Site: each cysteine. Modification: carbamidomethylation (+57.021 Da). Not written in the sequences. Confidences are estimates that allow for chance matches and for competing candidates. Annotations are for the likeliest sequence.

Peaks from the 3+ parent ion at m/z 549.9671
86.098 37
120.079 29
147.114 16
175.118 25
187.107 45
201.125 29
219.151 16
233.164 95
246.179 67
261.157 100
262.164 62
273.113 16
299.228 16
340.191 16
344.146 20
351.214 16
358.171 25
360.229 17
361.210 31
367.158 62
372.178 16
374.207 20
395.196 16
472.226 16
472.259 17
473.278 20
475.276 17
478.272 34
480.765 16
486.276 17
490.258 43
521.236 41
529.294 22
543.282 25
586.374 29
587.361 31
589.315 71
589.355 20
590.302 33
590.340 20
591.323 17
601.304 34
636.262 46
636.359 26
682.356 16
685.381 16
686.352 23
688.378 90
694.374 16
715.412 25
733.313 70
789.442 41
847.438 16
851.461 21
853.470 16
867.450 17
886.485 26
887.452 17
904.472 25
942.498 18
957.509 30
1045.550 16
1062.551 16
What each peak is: imm(L/I) = 86.10, imm(F) = 120.08, y1+ = 147.11, a2+ = 233.16, y2+ = 246.18, b2+ = 261.16, int(VED) = 344.15, b3+ = 360.23, y3+ = 361.21, y4+ = 490.26, b6+ = 587.36, y5+ = 589.32, y14-H2O++ = 685.38, y6+ = 688.38, y14++ = 694.37, y7+ = 789.44, b10-H2O+ = 942.50
Best match: IFVGGLSANTVVEDVK
Match confidence: 99%
Calculated monoisotopic mass: 1646.8879 Da | Mass error: -5.1 ppm | Matched intensity: 39% | Backbone bonds with an ion: 10 of 15 | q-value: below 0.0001 | Protein: RNA-binding protein Musashi homolog 2 (MSI2, Q96DH6) | Location: 112-127 | Precursor neutral mass: 1646.879 Da

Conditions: The sample originates from Homo sapiens. iPSC (585A1) protein digest analysed without prefractionation on a 2-m monolithic silica C18 capillary column, TripleTOF 5600; searched with ProteinPilot, X!Tandem and Comet against UniProt/Swiss-Prot human, 1% FDR. Recorded for this sample: strain: 585A1 induced pluripotent stem cell line; material: cells. Protease for the digest: trypsin. The instrument in this experiment was TripleTOF 5600.